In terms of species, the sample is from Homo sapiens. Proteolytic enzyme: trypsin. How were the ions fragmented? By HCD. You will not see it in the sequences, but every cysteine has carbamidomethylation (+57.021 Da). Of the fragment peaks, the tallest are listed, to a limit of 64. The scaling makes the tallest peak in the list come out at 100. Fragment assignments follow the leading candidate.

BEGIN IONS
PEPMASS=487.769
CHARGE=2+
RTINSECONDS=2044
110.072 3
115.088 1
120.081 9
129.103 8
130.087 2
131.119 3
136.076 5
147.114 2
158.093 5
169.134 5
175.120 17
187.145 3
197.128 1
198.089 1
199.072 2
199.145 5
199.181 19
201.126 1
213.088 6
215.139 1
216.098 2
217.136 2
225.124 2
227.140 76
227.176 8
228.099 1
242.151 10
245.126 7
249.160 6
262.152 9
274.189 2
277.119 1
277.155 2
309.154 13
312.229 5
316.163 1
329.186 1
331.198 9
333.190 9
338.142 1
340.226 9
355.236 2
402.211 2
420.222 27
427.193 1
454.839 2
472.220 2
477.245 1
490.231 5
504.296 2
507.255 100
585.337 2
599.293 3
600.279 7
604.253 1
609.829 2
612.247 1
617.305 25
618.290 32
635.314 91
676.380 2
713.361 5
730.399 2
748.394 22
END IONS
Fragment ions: 175.12 (y1) | 262.15 (y2) | 333.19 (y3) | 420.22 (y4) | 507.26 (y5) | 635.31 (y6) | 748.39 (y7) | 227.14 (b2) | 340.23 (b3) | 158.09 (y1-NH3) | 245.13 (y2-NH3) | 316.16 (y3-NH3) | 402.21 (y4-H2O) | 490.23 (y5-NH3) | 617.31 (y6-H2O) | 618.29 (y6-NH3) | 309.15 (y6-H2O++) | 199.15 (a2) | 312.23 (a3) | 198.09 (int QS-H2O) | 199.18 (int LL-CO) | 216.10 (int QS) | 227.18 (int LL) | 242.15 (int LQ) | 329.19 (int LQS) | 355.24 (int LLQ)
Proposed sequence: [+42.0106]-ALLQSSASR, 99%
Modified residues: acetylation on the N-terminus | Elemental formula: C40H71N13O15 | Monoisotopic mass: 973.5193 Da | Explained intensity: 82% | Bonds covered: 7 of 8 | Protein match: Proliferation-associated protein 2G4 (PA2G4, Q9UQ80) | Protein positions: 356-364 | Protein's organism: Homo sapiens | Measured neutral mass: 973.523 Da